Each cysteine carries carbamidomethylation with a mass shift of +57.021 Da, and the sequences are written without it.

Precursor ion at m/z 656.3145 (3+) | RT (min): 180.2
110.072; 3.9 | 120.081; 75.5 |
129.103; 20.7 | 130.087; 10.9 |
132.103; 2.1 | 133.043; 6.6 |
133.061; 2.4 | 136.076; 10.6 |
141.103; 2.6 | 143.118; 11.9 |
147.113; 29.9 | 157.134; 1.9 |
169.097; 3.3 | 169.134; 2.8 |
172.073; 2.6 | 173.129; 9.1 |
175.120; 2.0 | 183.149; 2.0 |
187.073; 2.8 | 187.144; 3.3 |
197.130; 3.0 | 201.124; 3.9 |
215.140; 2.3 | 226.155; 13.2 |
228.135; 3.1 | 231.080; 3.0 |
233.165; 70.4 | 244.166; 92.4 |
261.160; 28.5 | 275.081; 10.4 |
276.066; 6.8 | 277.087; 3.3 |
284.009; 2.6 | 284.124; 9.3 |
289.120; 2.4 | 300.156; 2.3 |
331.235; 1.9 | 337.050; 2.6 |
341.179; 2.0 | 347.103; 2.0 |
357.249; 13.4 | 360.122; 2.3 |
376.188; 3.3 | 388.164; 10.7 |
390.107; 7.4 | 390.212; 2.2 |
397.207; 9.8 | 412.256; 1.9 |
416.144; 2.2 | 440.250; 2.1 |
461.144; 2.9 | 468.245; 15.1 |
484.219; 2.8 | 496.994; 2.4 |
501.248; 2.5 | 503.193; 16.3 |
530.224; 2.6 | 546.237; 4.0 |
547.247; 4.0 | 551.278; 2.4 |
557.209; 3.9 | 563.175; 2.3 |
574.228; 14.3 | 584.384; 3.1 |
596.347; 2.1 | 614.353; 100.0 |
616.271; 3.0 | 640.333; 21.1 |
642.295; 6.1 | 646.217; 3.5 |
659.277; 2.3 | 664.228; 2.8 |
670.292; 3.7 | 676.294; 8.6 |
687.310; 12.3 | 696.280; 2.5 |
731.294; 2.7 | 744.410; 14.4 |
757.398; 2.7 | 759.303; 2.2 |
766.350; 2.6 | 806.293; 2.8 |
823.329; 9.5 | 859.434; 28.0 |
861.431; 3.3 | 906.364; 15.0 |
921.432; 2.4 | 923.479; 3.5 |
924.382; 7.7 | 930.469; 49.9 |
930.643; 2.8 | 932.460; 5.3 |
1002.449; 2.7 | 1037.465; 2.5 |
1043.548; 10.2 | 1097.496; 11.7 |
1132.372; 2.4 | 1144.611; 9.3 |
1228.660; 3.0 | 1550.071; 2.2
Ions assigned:
244.166 y2
120.081 imm F
233.165 a2
930.469 y8
147.113 y1
261.160 b2
859.434 y7
129.103 y1-H2O
503.193 int DCNL
906.364 b8-H2O
744.410 y6
357.249 y3
226.155 y2-H2O
130.087 y1-NH3
388.164 int CNL
275.081 int CN
1043.548 y9
823.329 b7
1144.611 y10
676.294 b6
924.382 b8
390.107 int DCN
276.066 int DC
133.043 imm C(cam)
547.247 b5
187.144 int TL-CO
376.188 b3
277.087 int EM[+15.9949]
584.384 y5
228.135 int NL
197.130 int TL-H2O
461.144 int ADCN
806.293 b7-NH3
187.073 int AD
530.224 b5-NH3
172.073 int GN
1037.465 b9
501.248 int CNLL
300.156 int LAD
215.140 int TL
659.277 b6-NH3
416.144 int DGNE
347.103 int ADC
Possible identities:
* FLDGNEM[+15.9949]TLADCNLLPK [0.99]
Theoretical neutral mass: 1965.9176 Da; Matched intensity: 64%; Cleavages seen: 13 of 16; Neutral mass: 1965.922 Da; Order not fixed by the main ion series: F1-L2, G4-N5, N13-L14

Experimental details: The sample analysed here came from Homo sapiens. Conditions of this sample: strain: HEK293T; material: cells; method: Q Exactive, data-dependent MS/MS. The digesting enzyme was trypsin. Fragmented using HCD.